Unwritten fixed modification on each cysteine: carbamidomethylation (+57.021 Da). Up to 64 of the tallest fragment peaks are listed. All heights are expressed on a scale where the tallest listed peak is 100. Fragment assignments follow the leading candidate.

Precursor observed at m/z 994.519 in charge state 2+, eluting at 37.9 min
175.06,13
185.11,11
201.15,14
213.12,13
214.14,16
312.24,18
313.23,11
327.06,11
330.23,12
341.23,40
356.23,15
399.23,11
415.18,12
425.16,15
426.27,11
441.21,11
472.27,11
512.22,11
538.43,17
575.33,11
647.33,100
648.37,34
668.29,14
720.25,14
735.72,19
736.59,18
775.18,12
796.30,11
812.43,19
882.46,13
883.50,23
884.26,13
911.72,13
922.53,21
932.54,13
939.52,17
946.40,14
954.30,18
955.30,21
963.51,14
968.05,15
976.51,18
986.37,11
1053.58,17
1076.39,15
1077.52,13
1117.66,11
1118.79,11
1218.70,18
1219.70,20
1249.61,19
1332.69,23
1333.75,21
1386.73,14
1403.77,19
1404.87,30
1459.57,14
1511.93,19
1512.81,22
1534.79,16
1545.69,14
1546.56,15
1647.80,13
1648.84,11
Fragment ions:
- y(1), 175.06
- a(2), 185.11
- b(2), 213.12
- b(3), 341.23
- y(5), 647.33
- y(5) 13C, 648.37
- y(8), 946.40
- y(10), 1117.66
- y(11), 1218.70
- y(12), 1332.69
- y(12) 13C, 1333.75
- y(13)-17, 1386.73
- y(13), 1403.77
- y(14), 1534.79
- y(15), 1647.80
Likeliest peptide: LVQLMANTGNIADPEVFR [confident]
Intensity explained: 33%
Bond coverage: 10 of 17
Observed mass: 1987.023 Da
Order not fixed by the main ion series: L1-V2, G9-N10, I11-D13, P14-F17

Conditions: Enzyme: trypsin. Note that the data were acquired on Orbitrap Fusion Lumos with HCD fragmentation. MS2 resolution: low (0.5 m/z tolerance).